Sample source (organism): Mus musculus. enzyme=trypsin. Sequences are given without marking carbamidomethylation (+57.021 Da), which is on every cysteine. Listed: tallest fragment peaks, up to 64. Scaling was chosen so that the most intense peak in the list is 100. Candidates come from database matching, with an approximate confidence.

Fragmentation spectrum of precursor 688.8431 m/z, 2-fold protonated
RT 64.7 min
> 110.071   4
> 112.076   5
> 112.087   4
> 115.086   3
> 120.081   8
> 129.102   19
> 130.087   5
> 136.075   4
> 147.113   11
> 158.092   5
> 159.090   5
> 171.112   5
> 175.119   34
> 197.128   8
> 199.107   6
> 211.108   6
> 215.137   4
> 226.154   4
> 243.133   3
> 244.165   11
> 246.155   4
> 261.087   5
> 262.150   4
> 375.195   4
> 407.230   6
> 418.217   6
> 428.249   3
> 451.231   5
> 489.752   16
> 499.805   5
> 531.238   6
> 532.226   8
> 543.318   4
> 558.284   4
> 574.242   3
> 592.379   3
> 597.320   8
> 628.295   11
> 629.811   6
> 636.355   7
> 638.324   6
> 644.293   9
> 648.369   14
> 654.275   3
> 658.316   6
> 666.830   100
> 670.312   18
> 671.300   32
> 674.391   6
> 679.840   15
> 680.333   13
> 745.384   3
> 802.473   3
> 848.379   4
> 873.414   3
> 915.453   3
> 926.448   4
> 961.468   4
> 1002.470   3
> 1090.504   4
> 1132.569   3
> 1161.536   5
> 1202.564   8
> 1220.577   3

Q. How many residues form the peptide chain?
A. The peptide has 11 residues.

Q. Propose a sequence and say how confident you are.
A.
* TPAEIREEFER	99%

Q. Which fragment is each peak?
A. {"y1": 175.119, "y7²⁺": 489.752, "precursor-H2O²⁺": 679.840, "precursor-NH3²⁺": 680.333, "imm(F)": 120.081, "b10": 1202.564, "y10²⁺": 638.324, "b2": 199.107, "y10-NH3²⁺": 629.811, "y3": 451.231, "y1-NH3": 158.092, "a2": 171.112, "y9-NH3": 1161.536, "y6-NH3": 848.379, "b8": 926.448, "y8-NH3": 1090.504, "y7-NH3": 961.468, "imm(R-NH3)": 112.087}

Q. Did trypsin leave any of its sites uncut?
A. Total missed: 1 (after R6).

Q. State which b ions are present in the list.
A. b2, b8 and b10.

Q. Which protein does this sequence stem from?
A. DnaJ homolog subfamily C member 11 (Dnajc11, Q5U458), residues 99 to 109.

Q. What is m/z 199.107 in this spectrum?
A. m/z 199.107 is b2: the first 2 residues (TP), charge 1+.